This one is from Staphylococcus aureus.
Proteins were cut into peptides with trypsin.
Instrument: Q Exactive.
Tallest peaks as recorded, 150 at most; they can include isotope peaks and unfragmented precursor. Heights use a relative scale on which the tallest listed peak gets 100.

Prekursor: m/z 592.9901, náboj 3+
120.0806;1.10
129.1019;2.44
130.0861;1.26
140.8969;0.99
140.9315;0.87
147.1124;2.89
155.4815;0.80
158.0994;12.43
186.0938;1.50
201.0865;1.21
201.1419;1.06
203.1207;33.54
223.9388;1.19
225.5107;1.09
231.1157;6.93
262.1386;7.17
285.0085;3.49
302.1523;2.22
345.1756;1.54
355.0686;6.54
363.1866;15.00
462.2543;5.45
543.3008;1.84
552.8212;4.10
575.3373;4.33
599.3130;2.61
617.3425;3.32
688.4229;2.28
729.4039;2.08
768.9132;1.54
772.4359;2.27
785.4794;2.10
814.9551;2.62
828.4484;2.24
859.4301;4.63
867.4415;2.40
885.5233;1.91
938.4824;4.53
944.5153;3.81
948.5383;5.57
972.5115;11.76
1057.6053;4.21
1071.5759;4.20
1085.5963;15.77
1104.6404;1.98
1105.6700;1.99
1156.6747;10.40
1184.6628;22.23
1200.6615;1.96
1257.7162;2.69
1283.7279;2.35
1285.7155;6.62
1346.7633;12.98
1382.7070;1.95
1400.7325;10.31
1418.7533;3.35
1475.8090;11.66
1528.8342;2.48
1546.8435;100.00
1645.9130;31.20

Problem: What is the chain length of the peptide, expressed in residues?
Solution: 15 amino acid residues.

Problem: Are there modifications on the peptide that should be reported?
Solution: Modifications to report: none.

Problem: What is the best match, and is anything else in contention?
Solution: MVAELERPYILVTDK
Reliability: 99%
Close rivals: n/a

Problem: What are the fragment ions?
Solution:
y13 1546.84
a2 203.12
y14 1645.91
y3 363.19
y11 1346.76
y12 1475.81
y2 262.14
b2 231.12
y8 948.54
y4 462.25
y5 575.34
y9^2 552.82
y10^2 617.34
y1 147.11
y13-18 1528.83
y1-18 129.10
y6 688.42
b3 302.15
y12-18^2 729.40
y9 1104.64
y3-18 345.18
y1-17 130.09
AE internal 201.09